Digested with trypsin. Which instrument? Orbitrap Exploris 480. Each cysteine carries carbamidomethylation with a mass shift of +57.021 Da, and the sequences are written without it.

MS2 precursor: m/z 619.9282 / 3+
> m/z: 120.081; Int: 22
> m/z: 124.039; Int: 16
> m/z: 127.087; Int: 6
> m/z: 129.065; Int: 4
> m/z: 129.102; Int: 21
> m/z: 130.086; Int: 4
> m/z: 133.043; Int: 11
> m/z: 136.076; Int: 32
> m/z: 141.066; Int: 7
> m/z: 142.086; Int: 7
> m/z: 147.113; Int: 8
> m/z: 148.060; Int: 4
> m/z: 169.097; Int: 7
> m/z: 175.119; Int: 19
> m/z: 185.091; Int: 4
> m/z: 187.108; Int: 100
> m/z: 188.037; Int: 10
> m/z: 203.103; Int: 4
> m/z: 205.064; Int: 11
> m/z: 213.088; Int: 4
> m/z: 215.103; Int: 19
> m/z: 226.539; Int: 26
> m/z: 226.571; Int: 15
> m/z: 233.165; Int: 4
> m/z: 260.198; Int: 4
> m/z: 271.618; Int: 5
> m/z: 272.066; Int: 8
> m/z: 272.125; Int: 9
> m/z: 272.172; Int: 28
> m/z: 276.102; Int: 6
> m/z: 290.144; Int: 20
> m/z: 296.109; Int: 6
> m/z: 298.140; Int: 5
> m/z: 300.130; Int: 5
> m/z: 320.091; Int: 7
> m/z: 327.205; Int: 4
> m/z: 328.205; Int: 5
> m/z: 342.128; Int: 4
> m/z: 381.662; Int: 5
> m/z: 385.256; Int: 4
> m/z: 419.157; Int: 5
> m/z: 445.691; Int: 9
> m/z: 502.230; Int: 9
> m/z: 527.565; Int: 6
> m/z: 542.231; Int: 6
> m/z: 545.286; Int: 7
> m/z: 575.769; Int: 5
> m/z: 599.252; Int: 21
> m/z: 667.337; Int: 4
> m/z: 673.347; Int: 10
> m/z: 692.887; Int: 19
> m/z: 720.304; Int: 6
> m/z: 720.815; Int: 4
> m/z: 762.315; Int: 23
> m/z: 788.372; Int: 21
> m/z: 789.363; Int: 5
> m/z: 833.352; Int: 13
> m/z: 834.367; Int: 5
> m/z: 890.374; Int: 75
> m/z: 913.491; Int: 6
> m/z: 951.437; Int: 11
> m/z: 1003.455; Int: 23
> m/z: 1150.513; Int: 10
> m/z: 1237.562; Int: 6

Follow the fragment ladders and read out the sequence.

The precursor at m/z 619.9282, charge 3+, has a neutral mass of 1856.763 Da.

y ladder from the C-terminus, baseline water + proton = 19.018:
y1 175.119: +156.101 = R
y2 290.144: +115.025 = D
y4 542.231: +252.087 = a gap consistent with D + H
y5 599.252: +57.021 = G
y6 762.315: +163.063 = Y
y7 833.352: +71.037 = A
y8 890.374: +57.022 = G
y9 1003.455: +113.081 = L/I
y10 1150.513: +147.058 = F
y11 1237.562: +87.049 = S
End of the y ladder to MH+: 620.21 = unidentified residues

b series | from N-terminus | start H+ (1.007):
b2 215.103: +214.096 = a gap consistent with D + V
b3 272.125: +57.022 = G
b4 419.157: +147.032 = M(+15.99)

Given the precursor mass, the b ion at 419.157 and the y ion at 1237.562 break bonds that are 202.06 apart: a gap consistent with A + M, or D + S

Together the steps give {214.096}GM(+15.99){202.06}SFLGAYG{252.087}DR, with each open stretch written as its mass. L is written for L/I.

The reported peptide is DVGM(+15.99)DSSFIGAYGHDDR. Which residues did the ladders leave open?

Gap 214.096 -> DV (214.095)
Gap 202.06 -> DS (202.059)
Gap 252.087 -> HD (252.086)
The whole peptide comes to 1856.764 Da, against 1856.763 measured.

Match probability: 0.99
Peak assignments: 175.119 y1, 290.144 y2, 542.231 y4, 271.618 y4++, 599.252 y5, 300.130 y5++, 762.315 y6, 381.662 y6++, 833.352 y7, 890.374 y8, 445.691 y8++, 1003.455 y9, 502.230 y9++, 1150.513 y10, 575.769 y10++, 1237.562 y11, 720.304 y13++, 215.103 b2, 272.125 b3, 419.157 b4, 187.108 a2, 129.065 internal GA, 205.064 internal GM(+15.99), 320.091 internal GM(+15.99)D, 120.081 imm F, 136.076 imm Y